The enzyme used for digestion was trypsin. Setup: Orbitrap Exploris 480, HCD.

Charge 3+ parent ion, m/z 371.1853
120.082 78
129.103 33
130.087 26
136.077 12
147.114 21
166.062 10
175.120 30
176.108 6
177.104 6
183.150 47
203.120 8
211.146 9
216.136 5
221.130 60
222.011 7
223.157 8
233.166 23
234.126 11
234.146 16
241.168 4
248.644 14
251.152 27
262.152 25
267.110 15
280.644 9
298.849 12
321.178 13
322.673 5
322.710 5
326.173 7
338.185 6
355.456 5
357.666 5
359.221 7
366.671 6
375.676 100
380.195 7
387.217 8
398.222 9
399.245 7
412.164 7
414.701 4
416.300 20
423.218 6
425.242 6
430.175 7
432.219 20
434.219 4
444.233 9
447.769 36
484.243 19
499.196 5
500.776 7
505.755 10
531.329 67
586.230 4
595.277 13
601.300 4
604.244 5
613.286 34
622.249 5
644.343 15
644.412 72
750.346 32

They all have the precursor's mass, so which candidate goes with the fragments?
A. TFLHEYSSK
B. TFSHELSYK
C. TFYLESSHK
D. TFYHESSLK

Which one? A, TFLHEYSSK.

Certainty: high, 99%
Annotated peaks: immonium F = 120.082; y1-H2O = 129.103; y1-NH3 = 130.087; immonium Y = 136.077; y1 = 147.114; y2-H2O = 216.136; a2 = 221.130; internal LH-CO = 223.157; y2 = 234.146; internal LH = 251.152; internal HE = 267.110; y3 = 321.178; y6-H2O^2+ = 366.671; y6^2+ = 375.676; internal LHE = 380.195; internal FLH = 398.222; internal HEY-H2O = 412.164; y7-H2O^2+ = 423.218; internal HEY = 430.175; y7^2+ = 432.219; y4 = 484.243; y8^2+ = 505.755; y5-H2O = 595.277; y5 = 613.286; y6 = 750.346